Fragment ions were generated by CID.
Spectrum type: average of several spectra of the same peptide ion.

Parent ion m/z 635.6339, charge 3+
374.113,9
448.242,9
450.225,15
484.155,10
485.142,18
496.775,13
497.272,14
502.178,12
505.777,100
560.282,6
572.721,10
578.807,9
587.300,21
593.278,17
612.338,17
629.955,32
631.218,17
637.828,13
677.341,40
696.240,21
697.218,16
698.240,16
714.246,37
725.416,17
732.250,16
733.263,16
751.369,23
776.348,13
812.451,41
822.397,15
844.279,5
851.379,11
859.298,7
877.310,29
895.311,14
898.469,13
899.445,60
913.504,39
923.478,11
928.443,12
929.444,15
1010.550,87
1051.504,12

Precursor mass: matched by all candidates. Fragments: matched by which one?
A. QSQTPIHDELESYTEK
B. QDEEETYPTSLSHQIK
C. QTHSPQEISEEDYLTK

Candidate B.

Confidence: 0.99
Fragment assignments:
y5 612.338
y6 725.416
y7 812.451
y8 913.504
y9 1010.550
y9^2 505.777
y10^2 587.300
y11^2 637.828
b4 502.178
b5 631.218
b6 732.250
b7 895.311
y8-H2O^2 448.242
y9-H2O^2 496.775
y9-NH3^2 497.272
y10-NH3^2 578.807
y14-H2O^2 822.397
b4-H2O 484.155
b4-NH3 485.142
b6-H2O 714.246
b7-H2O 877.310
precursor-NH3^3 629.955
DEE internal 374.113